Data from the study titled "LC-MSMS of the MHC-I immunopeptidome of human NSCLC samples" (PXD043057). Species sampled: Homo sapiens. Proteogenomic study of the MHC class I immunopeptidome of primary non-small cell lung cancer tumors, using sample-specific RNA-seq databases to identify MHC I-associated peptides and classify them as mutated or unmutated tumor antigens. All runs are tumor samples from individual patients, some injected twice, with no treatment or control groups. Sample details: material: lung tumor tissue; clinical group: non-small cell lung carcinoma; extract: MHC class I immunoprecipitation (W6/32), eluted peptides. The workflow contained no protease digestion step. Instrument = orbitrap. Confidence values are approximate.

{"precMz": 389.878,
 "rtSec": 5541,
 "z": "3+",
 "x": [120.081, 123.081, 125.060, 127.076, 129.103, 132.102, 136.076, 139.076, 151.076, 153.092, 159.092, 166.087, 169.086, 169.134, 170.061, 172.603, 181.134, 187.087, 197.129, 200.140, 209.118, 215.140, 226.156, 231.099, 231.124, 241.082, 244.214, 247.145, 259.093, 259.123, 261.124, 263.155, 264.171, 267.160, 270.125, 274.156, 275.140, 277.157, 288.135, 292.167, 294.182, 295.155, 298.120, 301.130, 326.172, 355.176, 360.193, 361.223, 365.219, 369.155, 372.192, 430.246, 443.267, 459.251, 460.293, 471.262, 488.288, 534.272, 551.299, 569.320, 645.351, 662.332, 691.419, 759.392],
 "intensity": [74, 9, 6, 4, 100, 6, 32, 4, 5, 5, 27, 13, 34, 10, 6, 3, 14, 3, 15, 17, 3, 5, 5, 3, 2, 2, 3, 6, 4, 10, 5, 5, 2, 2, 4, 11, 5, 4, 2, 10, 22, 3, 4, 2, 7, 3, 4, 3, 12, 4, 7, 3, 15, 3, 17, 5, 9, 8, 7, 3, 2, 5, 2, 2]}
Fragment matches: 166.09 y1 | 294.18 y2 | 365.22 y3 | 551.30 y4 | 292.17 b2 | 488.29 b4 | 277.16 y2-NH3 | 534.27 y4-NH3 | 662.33 y5-H2O | 274.16 b2-H2O | 275.14 b2-NH3 | 372.19 b3-NH3 | 471.26 b4-NH3 | 264.17 a2 | 361.22 a3 | 460.29 a4 | 169.13 int. PV-CO | 197.13 int. PV | 200.14 int. AK | 261.12 int. YP | 326.17 int. PVE | 360.19 int. YPV | 120.08 imm F | 136.08 imm Y | 159.09 imm W
Proposed peptide: KYPVEWAKF, probability 99%
Modified residues: none | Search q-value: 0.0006 | Protein match: Zinc finger C2HC domain-containing protein 1A (ZC2HC1A, Q96GY0) | Residues: 306-314 | Protein's organism: Homo sapiens | Measured neutral mass: 1166.612 Da | Residues whose order the peaks leave open: K1-Y2, P3-V4